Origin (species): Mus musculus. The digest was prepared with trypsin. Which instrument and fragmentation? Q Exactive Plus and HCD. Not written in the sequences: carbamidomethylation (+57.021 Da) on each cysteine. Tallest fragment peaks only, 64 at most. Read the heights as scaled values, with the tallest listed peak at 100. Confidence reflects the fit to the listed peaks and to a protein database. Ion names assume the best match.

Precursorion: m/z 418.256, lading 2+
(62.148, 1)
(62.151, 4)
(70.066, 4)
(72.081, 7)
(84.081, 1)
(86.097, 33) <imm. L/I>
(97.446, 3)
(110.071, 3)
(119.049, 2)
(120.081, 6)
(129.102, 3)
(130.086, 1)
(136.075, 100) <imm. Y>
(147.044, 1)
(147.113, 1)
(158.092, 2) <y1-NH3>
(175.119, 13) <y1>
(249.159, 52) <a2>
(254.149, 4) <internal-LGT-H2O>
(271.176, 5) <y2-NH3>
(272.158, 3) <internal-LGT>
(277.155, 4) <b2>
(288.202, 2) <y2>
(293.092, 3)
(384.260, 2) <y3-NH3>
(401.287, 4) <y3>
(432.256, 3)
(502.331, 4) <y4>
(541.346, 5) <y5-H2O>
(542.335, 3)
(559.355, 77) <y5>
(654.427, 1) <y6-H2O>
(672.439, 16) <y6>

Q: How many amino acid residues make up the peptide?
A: Peptide length = 7 residues.

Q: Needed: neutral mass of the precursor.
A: The neutral mass is 834.497 Da, from (m/z − 1.00728) × 2.

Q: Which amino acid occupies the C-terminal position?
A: Arginine, symbol R.

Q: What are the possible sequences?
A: YLGTLLR
P(correct): 0.98
Close rivals: none

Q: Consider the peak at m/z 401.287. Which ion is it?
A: The ion y3 accounts for m/z 401.287: the last 3 residues (LLR), charge 1+.

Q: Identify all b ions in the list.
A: b2.

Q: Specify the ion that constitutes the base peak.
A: The ion observed at m/z 136.075 is imm. Y. It represents the immonium ion of tyrosine.

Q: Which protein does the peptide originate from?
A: Chaperone Ric-8A (Ric8a, Q3TIR3), residues 249 to 255; number of other genes with the same peptide: 2.